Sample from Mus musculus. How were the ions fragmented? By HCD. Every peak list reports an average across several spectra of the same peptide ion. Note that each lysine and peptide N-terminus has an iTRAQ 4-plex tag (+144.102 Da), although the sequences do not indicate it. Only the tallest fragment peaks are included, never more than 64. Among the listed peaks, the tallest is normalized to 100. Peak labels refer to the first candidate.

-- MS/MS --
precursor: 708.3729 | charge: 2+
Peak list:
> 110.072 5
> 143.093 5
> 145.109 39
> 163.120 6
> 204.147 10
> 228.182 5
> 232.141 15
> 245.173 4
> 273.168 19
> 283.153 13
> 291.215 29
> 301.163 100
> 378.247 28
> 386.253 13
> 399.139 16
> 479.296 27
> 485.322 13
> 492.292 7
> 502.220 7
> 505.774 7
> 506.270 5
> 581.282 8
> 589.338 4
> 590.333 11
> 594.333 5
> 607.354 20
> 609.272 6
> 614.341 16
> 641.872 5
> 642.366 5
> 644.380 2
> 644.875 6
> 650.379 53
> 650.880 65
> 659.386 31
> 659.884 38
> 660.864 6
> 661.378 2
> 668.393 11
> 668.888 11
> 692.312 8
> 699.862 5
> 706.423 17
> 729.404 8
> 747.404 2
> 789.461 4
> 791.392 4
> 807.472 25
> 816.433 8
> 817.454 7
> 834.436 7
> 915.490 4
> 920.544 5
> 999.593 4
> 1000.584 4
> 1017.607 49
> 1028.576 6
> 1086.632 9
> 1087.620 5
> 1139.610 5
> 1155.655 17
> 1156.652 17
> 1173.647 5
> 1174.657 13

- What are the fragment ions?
  301.163 b2-H3PO4+
1017.607 y8+
145.109 intact tag
659.884 prec-H3PO4++ M+1
659.386 prec-H3PO4++
291.215 y1+
378.247 y2+
479.296 y3+
807.472 y6+
607.354 y4+
706.423 y5+
399.139 b2+
232.141 b1+
590.333 y4-NH3+
204.147 a1+
1086.632 y9-H3PO4+
692.312 b5-H2O+
581.282 a4+
609.272 b4+
1087.620 y9-H3PO4+ M+1
920.544 y7+
699.862 prec-NH3++
791.392 b6-H2O+
789.461 y6-H2O+
999.593 y8-H2O+
589.338 y4-H2O+
1000.584 y8-NH3+

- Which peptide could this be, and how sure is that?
  SS[Phospho]PITVQTSK
Conf.: 0.99

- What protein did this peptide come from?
  Integrator complex subunit 12 (Ints12, Q9D168), residues 126 to 135.